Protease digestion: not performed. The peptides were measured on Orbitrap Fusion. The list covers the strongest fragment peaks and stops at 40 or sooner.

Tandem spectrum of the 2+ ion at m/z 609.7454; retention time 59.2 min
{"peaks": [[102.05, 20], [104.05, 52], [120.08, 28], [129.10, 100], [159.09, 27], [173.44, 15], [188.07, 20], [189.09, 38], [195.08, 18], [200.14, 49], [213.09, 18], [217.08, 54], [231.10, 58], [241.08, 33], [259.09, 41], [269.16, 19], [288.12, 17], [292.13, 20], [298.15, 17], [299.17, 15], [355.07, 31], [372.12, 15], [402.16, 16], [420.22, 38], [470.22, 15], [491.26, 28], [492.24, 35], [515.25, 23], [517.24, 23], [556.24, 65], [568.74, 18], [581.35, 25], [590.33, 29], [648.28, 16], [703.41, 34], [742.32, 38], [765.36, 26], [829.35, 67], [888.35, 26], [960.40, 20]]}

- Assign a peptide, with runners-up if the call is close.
  EEMSWKDM(+15.99)F [confident]

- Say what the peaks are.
  m/z 102.05: a1
m/z 104.05: imm M
m/z 120.08: imm F
m/z 159.09: imm W
m/z 231.10: a2
m/z 241.08: b2-18
m/z 259.09: b2
m/z 372.12: b3-18
m/z 492.24: y4-64
m/z 517.24: int. SWKD
m/z 556.24: y4
m/z 742.32: y5
m/z 765.36: y6-64
m/z 829.35: y6
m/z 888.35: b7-18
m/z 960.40: y7
Likely interfering peptide: SEANLIVAKSW, charge 2, m/z 609.33; its peaks: b2 217.08, b3 288.12, y2 292.13, b4 402.16, y3 420.22, y4 491.26, b5 515.25, y5 590.33, y6 703.41